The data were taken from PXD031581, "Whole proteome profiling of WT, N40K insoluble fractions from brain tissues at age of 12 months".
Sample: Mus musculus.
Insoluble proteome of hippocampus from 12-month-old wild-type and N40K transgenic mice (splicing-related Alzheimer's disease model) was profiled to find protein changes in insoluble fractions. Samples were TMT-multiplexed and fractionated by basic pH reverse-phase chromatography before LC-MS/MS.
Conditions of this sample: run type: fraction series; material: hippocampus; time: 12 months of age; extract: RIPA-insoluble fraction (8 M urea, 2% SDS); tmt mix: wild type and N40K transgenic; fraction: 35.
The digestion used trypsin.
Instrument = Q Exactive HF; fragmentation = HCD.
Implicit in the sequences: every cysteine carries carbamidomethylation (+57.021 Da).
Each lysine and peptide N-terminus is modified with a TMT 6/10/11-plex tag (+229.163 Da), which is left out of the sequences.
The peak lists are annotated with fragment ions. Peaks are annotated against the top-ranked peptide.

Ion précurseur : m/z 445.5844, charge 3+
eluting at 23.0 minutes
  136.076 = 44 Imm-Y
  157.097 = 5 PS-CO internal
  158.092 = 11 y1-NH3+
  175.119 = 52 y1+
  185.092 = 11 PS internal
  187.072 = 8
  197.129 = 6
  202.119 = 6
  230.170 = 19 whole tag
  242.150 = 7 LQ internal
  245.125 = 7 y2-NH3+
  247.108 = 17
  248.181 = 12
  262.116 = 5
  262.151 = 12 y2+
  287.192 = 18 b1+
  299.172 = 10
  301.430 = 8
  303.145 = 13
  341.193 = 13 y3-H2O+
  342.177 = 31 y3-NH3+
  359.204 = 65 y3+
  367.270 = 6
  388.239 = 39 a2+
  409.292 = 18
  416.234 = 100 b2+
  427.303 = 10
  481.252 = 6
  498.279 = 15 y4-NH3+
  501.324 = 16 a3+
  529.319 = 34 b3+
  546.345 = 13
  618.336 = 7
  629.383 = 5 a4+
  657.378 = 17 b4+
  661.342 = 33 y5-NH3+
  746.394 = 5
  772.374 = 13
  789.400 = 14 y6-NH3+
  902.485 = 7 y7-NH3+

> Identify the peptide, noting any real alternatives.
GELQYRPSR - firm, 99%

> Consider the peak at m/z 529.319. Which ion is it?
At m/z 529.319 the ion is b3+, which denotes the first 3 residues (GEL), charge 1+.

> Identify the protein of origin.
TBC1 domain family member 10B (Tbc1d10b, Q8BHL3), residues 612 to 620.

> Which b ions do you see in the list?
b1, b2, b3 and b4.